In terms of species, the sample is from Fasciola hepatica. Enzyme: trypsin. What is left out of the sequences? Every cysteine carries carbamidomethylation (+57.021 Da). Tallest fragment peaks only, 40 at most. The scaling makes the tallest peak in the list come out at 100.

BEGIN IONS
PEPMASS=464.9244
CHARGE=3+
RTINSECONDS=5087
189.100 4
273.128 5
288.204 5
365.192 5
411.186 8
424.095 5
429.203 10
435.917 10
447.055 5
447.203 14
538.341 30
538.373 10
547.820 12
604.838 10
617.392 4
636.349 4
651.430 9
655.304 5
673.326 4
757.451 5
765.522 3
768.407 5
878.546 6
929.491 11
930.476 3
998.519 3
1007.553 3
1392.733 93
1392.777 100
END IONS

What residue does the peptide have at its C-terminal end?
R, that is, arginine.

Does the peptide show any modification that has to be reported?
The answer is no.

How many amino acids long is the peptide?
12 residues.

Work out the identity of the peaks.
ion	m/z
y2	288.20
y4	538.34
y5	651.43
y7	878.55
y9++	547.82
y10++	604.84

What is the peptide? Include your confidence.
SPNSENLIHLLR
Match confidence: near certain

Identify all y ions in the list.
y2, y4, y5, y7, y9 and y10.

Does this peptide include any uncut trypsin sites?
Zero missed sites.

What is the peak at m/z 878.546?
At m/z 878.546 the ion is y7, which denotes the last 7 residues (NLIHLLR), charge 1+.

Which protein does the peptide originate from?
Glutamate-cysteine ligase (D915_007060, A0A4E0R5D3), residues 68 to 79.